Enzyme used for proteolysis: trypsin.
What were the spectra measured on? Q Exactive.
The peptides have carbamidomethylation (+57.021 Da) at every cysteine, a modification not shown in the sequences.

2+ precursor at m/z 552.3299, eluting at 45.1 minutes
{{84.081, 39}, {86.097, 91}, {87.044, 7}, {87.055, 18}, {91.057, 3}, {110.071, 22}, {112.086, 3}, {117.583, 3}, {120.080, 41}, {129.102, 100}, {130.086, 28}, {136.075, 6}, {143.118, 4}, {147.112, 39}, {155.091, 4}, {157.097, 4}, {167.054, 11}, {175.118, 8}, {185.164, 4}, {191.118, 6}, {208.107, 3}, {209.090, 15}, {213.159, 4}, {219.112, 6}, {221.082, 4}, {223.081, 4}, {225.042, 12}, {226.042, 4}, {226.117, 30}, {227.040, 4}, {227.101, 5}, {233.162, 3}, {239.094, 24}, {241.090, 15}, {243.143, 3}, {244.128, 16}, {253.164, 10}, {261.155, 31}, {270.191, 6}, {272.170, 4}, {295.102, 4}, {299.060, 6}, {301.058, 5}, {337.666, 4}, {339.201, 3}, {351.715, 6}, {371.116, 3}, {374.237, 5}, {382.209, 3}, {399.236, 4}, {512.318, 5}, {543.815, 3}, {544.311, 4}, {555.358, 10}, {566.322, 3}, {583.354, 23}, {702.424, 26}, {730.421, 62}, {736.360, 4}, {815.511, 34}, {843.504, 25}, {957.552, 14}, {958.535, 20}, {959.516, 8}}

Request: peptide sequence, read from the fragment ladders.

The precursor at m/z 552.3299 with charge 2+ has a neutral mass of 1102.645 Da.

y series, read from the C-terminus, beginning at water plus a proton (19.018):
y1 147.112: +128.094 = K
y2 261.155: +114.043 = N
y3 374.237: +113.082 = L/I
MH+ minus the last y ion: 729.42 = a gap, not read here

Reading from the N-terminal end, the b series starts at a proton (1.007):
b2 270.191: +269.184 = a gap consistent with L/I + R
b3 399.236: +129.045 = E
b4 512.318: +113.082 = L/I
b5 583.354: +71.036 = A
b6 730.421: +147.067 = F
b7 843.504: +113.083 = L/I
b8 957.552: +114.048 = N
Delta mass, final b ion to full peptide (MH+ minus water): 128.09 = K

So far the sequence reads <gap 269.184>ELAFLNK, with masses in place of the unread parts. Read L as L or I.

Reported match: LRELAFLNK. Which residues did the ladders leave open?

- LR: calculated 269.185, observed 269.184
The whole peptide comes to 1102.650 Da, against 1102.645 measured.

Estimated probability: 0.99
Marked peaks: 84.081 imm. K-NH3, 86.097 imm. L/I, 87.055 imm. N, 112.086 imm. R-NH3, 120.080 imm. F, 129.102 y1-H2O+, 130.086 y1-NH3+, 147.112 y1+, 191.118 AF-CO internal, 219.112 AF internal, 243.143 y2-H2O+, 244.128 y2-NH3+, 253.164 b2-NH3+, 261.155 y2+, 270.191 b2+, 374.237 y3+, 382.209 b3-NH3+, 399.236 b3+, 512.318 b4+, 543.815 p-NH3++, 555.358 a5+, 566.322 b5-NH3+, 583.354 b5+, 702.424 a6+, 730.421 b6+, 815.511 a7+, 843.504 b7+, 957.552 b8+